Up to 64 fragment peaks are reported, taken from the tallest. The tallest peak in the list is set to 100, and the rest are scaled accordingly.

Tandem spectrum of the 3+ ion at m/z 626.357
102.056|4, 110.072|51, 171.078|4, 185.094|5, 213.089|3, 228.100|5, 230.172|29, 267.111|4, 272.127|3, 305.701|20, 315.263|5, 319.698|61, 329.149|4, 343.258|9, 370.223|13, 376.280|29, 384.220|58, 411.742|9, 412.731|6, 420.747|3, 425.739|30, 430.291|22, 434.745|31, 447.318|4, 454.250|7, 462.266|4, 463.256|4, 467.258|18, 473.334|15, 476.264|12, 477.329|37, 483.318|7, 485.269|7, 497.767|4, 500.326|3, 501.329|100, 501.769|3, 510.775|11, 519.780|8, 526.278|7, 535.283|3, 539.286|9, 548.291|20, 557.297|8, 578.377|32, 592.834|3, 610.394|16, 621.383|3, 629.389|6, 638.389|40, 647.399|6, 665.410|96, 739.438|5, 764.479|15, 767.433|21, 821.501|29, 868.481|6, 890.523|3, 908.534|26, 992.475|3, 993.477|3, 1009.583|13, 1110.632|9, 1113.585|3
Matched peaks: 376.280: y1 | 477.329: y2 | 578.377: y3 | 665.410: y4 | 764.479: y5 | 821.501: y6 | 908.534: y7 | 1009.583: y8 | 1110.632: y9 | 343.258: b1 | 430.291: b2 | 501.329: b3 | 638.389: b4 | 319.698: b4 2+ | 767.433: b5 | 384.220: b5 2+ | 868.481: b6 | 434.745: b6 2+ | 485.269: b7 2+ | 1113.585: b9 | 557.297: b9 2+ | 647.399: y4-H2O | 890.523: y7-H2O | 483.318: b3-H2O | 425.739: b6-H2O 2+ | 476.264: b7-H2O 2+ | 519.780: b8-H2O 2+ | 548.291: b9-H2O 2+ | 315.263: a1 | 473.334: a3 | 610.394: a4 | 739.438: a5 | 267.111: internal-HE | 102.056: imm(E) | 110.072: imm(H) | 230.172: tag ion
Sequence: (+229.16)-ISAHETTSGVSTTK(+229.16)
Confidence: 99%
Monoisotopic mass: 1876.0308 Da; Explained intensity: 83%; Backbone bonds with an ion: 13 of 13; Protein's organism: Desulfitobacterium hafniense; Neutral mass: 1876.049 Da; Residues the ladder does not order: none

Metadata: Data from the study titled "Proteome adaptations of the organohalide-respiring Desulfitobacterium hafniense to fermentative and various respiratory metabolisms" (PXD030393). Origin (species): Desulfitobacterium hafniense DCB-2. Sample conditions: strain: DCB-2; material: cells; extract: OFF-Gel peptide fraction; fraction: 09. Protease for the digest: trypsin. The fragmentation method was HCD, and the measurements were made on Orbitrap Fusion Lumos.